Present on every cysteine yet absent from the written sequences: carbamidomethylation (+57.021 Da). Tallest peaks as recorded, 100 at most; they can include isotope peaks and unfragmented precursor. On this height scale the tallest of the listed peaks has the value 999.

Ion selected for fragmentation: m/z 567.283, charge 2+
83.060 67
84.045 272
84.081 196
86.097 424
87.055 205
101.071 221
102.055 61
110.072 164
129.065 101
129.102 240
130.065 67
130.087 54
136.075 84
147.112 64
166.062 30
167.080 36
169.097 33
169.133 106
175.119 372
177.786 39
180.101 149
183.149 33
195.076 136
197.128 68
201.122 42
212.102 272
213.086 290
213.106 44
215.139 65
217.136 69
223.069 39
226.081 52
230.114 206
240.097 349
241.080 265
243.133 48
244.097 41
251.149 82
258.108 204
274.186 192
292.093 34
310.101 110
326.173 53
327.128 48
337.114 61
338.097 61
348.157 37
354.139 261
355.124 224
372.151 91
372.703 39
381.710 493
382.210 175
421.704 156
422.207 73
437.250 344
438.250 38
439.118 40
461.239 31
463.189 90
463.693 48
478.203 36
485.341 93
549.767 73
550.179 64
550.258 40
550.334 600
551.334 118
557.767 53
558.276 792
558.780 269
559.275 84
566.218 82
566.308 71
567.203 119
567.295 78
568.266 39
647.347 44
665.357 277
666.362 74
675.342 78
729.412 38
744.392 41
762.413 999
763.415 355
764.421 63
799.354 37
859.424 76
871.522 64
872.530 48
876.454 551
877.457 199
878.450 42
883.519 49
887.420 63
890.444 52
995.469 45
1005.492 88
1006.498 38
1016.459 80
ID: QENPDLYVR
Estimated confidence: near certain
Modified residues: none
Formula: C49H76N14O17
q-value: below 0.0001
Measured neutral mass: 1132.551 Da
Order taken from the database: none
Peak assignments: E-18 immonium (84.05), L/I immonium (86.10), N immonium (87.06), a1 (101.07), E immonium (102.06), Y immonium (136.08), y1 (175.12), internal NP (212.10), internal PD (213.09), internal NP 13C (213.11), a2 (230.11), b2-18 (240.10), b2-17 (241.08), b2 (258.11), y2 (274.19), internal PDL (326.17), internal NPD (327.13), b3-18 (354.14), b3-17 (355.12), b3 (372.15), y6-18^2 (372.70), y6^2 (381.71), y6^2 13C (382.21), y3 (437.25), y3 13C (438.25), y4 (550.33), y4 13C (551.33), parent-18^2 (558.28), parent-18^2 13C (558.78), y5-18 (647.35), y5 (665.36), y5 13C (666.36), y6 (762.41), y6 13C (763.42), y6 13C2 (764.42), y7-17 (859.42), y7 (876.45), y7 13C (877.46), y8 (1005.49), y8 13C (1006.50)

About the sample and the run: The sample analysed here came from Bacillus atrophaeus ATCC 9372. Recorded for this sample: strain: ATCC 9372; material: spores; extract: SDS-PAGE single band, trypsin digest. Digestion: trypsin. Tandem mass spectra were obtained on Q Exactive HF.